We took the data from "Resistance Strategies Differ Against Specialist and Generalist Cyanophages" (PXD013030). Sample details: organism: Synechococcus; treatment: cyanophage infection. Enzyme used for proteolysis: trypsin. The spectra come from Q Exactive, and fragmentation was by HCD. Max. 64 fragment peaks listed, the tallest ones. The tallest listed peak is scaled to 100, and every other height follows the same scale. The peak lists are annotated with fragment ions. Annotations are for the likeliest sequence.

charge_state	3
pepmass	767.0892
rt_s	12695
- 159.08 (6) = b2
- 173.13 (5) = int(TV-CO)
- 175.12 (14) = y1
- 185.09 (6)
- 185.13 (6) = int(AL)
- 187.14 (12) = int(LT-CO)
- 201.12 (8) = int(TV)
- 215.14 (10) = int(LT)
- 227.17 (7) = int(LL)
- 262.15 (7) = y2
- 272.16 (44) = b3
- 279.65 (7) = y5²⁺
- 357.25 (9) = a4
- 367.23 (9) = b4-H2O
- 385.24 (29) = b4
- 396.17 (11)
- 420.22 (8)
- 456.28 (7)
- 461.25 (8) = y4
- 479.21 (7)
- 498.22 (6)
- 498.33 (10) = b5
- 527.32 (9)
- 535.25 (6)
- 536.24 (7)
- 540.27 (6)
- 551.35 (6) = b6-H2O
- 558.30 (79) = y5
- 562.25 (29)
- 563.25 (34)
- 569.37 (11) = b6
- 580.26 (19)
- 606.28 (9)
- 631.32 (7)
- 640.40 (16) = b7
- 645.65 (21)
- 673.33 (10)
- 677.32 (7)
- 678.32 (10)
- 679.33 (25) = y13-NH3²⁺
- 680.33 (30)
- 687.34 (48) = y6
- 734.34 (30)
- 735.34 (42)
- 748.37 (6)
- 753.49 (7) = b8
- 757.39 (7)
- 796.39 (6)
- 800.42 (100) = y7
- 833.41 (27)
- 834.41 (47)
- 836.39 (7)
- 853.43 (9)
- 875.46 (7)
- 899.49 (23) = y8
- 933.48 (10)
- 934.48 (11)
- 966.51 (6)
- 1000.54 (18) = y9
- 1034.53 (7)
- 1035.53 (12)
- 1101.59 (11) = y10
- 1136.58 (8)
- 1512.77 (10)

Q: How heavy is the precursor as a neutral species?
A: The neutral mass is 2298.246 Da, from (m/z − 1.00728) × 3.

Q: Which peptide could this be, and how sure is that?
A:
- SALLLAALTADGTTTVIEPAQSR	confident, 99%